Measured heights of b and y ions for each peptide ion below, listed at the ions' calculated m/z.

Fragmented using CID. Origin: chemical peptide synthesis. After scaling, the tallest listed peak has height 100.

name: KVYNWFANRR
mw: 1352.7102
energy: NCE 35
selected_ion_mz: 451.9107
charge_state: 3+
m/z,intensidade,atribuição
166.114,0.1,y2²⁺
175.119,1.3,y1
223.135,0.1,y3²⁺
228.171,0.8,b2
253.142,0.1,b4²⁺
258.654,0.4,y4²⁺
331.220,0.2,y2
332.188,0.5,y5²⁺
346.182,0.2,b5²⁺
391.234,0.3,b3
419.716,1.4,b6²⁺
425.228,1.4,y6²⁺
482.249,4.3,y7²⁺
505.277,0.3,b4
512.256,0.1,b8²⁺
516.300,0.9,y4
563.781,73.0,y8²⁺
613.315,100.0,y9²⁺
663.369,0.2,y5
691.356,0.6,b5
838.425,0.1,b6
909.462,0.1,b7

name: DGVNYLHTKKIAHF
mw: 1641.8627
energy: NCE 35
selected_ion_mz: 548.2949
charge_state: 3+
m/z,intensidade,atribuição
187.595,2.1,y3²⁺
400.190,12.1,b7²⁺
422.756,16.0,y7²⁺
450.714,8.0,b8²⁺
514.762,8.3,b9²⁺
547.827,4.7,y9²⁺
549.230,2.3,b5
578.809,10.9,b10²⁺
615.361,28.0,y5
629.359,97.8,y10²⁺
635.351,8.7,b11²⁺
662.314,14.1,b6
670.870,8.1,b12²⁺
735.914,58.9,y12²⁺
739.399,100.0,b13²⁺
743.456,10.3,y6
764.425,19.7,y13²⁺
799.373,13.2,b7
844.504,15.9,y7
900.421,2.9,b8
981.563,9.6,y8
1028.516,3.1,b9
1094.647,1.1,y9
1156.611,0.2,b10
1257.710,0.1,y10
1269.695,0.2,b11
1340.732,0.3,b12

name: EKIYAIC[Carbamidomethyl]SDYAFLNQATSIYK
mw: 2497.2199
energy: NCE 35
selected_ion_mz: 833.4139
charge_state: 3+
m/z,intensidade,atribuição
258.145,1.2,b2
267.650,0.3,b4²⁺
303.168,0.8,b5²⁺
310.176,21.7,y2
371.229,4.3,b3
405.721,2.4,y7²⁺
423.260,10.8,y3
439.726,1.4,b7²⁺
462.743,6.1,y8²⁺
483.242,0.2,b8²⁺
510.292,45.9,y4
519.285,3.9,y9²⁺
534.292,3.3,b4
540.755,1.6,b9²⁺
592.819,30.0,y10²⁺
605.329,4.0,b5
611.340,41.0,y5
622.287,2.6,b10²⁺
628.338,4.2,y11²⁺
657.805,9.9,b11²⁺
682.377,49.3,y6
718.413,26.3,b6
731.340,39.4,b12²⁺
787.882,39.1,b13²⁺
810.436,31.6,y7
810.899,31.6,y14²⁺
844.903,1.8,b14²⁺
878.444,6.3,b7
890.914,29.8,y15²⁺
908.932,19.3,b15²⁺
924.479,100.0,y8
944.451,12.5,b16²⁺
947.456,2.4,y16²⁺
982.975,4.7,y17²⁺
1037.563,39.9,y9
1038.491,31.2,b18²⁺
1064.506,6.4,y18²⁺
1080.503,3.5,b9
1095.033,24.0,b19²⁺
1184.631,27.5,y10
1243.566,6.0,b10
1255.668,4.2,y11
1314.604,14.1,b11
1418.731,0.2,y12
1461.672,5.2,b12
1574.756,4.7,b13
1688.799,0.9,b14